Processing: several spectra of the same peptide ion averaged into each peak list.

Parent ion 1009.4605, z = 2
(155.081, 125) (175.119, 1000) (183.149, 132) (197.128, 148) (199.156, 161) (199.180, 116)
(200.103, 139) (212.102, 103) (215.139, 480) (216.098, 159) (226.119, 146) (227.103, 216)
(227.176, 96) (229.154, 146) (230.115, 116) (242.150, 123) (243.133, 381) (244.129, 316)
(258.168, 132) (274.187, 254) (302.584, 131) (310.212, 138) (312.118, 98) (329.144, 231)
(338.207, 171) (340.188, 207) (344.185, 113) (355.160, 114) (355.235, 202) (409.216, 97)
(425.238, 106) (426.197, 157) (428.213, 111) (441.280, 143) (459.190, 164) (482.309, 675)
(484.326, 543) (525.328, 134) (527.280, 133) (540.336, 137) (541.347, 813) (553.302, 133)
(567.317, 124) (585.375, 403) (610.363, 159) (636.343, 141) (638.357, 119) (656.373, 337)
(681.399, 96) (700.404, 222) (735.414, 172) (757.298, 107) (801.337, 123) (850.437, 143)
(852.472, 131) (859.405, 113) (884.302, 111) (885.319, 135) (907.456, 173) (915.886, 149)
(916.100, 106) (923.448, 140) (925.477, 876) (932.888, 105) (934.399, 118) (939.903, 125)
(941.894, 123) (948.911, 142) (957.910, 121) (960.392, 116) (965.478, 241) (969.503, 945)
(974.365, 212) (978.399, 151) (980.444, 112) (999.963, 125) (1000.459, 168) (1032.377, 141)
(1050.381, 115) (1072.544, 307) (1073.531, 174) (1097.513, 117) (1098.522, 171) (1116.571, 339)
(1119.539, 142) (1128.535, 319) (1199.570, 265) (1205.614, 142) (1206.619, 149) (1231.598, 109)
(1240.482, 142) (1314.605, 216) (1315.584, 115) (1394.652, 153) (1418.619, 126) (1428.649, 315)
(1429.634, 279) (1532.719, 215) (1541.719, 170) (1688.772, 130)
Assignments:
- 175.119: y1 +R
- 409.216: y3 +YA
- 636.343: y5 +NL
- 735.414: y6 +V
- 850.437: y7 +D
- 965.478: y8 +D
- 1128.535: y9 +Y
- 1199.570: y10 +A
- 1314.605: y11 +D
- 1428.649: y12 +N
- 1541.719: y13 +L
- 200.103: b2 +QA
- 329.144: b3 +E
- 312.118: b3-NH3
- 459.190: b4-H2O
- 801.337: b7-H2O
- 1000.459: p-H2O++
- 1429.634: y12 13C
Call: QAEF(deam)LNDAYDDVNLYAR
Assignment confidence: 99%
PTMs: deamidation on F4 | Elemental formula: C89H128N22O32 | Calculated monoisotopic mass: 2016.9065 Da | Matched intensity: 21% | Backbone bonds with an ion: 13 of 16 | From protein: Ribosomal-protein-serine acetyltransferase (rimL, P13857) | Species: Escherichia coli | Order not shown by the fragments: Q1-A2, N13-L14, Y15-A16

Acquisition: The biological material was derived from Escherichia coli. The technique used to fragment the peptides was HCD.